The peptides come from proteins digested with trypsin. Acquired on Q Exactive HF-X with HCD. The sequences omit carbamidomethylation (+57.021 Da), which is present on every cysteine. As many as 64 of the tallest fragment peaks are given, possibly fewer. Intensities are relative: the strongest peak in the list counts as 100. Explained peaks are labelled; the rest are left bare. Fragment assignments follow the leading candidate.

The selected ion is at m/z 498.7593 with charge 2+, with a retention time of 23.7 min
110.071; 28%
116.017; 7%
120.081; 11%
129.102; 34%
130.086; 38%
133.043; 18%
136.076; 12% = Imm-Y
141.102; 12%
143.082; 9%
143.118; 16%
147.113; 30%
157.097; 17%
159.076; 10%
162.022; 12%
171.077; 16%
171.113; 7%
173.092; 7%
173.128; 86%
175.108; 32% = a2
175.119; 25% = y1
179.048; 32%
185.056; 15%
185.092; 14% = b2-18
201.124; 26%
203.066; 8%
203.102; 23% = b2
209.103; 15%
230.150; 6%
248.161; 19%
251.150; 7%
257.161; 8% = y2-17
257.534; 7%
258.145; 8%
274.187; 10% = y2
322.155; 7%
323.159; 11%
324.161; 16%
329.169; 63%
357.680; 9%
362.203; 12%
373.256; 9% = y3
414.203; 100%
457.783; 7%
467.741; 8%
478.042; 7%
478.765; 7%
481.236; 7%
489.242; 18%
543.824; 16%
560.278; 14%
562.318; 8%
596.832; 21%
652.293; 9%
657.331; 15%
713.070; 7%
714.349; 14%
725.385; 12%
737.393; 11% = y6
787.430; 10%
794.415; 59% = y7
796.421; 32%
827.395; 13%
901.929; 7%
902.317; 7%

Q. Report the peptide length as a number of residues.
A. The peptide has 9 residues.

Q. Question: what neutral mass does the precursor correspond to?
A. 995.504 Da = 2 × (m/z − 1.00728).

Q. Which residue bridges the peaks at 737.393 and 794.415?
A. Subtraction gives 57.022, which matches the residue mass of glycine (G) (57.021).

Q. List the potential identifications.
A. TTGSNYVVR
Confidence: 99%

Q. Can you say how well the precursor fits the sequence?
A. Theoretical m/z = 498.7591, thus error = +0.4 ppm.

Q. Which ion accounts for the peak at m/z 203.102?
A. That's b2 at m/z 203.102, in other words the first 2 residues (TT), charge 1+.

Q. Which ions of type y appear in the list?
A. y1, y2, y3, y6 and y7.